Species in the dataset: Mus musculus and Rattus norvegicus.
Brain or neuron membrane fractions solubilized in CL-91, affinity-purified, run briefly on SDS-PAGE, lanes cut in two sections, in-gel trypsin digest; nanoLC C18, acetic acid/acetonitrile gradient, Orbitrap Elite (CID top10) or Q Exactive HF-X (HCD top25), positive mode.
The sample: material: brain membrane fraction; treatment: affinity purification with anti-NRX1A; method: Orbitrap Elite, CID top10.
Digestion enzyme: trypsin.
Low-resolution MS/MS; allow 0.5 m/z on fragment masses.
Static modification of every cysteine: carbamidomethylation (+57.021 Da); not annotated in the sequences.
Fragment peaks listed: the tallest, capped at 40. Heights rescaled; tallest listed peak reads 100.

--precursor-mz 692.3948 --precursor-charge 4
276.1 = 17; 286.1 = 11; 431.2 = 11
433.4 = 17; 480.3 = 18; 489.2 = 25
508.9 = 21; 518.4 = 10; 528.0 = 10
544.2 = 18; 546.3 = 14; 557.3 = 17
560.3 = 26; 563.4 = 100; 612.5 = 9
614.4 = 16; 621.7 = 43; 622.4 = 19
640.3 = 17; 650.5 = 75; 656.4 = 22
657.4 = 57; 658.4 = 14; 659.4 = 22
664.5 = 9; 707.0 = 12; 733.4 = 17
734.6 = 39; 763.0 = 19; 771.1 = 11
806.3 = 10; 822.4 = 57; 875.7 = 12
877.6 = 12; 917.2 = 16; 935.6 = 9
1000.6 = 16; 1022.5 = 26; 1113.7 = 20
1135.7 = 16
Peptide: LPPTAPGVGPLLLQLGPEPPTPHPGVSK
P(correct): 90%
Modified residues: none
Chemical formula: C129H208N32O35
Calculated monoisotopic mass: 2765.5480 Da
Error: +0.8 ppm
Backbone bonds with an ion: 9 of 27
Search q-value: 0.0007
Observed mass: 2765.550 Da
Fragment matches: 480.3: b5; 621.7: y12(2+) or y18-18(3+); 650.5: y13(2+); 707.0: y14(2+); 733.4: b8; 734.6: b15(2+); 763.0: b16(2+); 771.1: y15(2+); 822.4: y8; 1000.6: b11; 1113.7: b12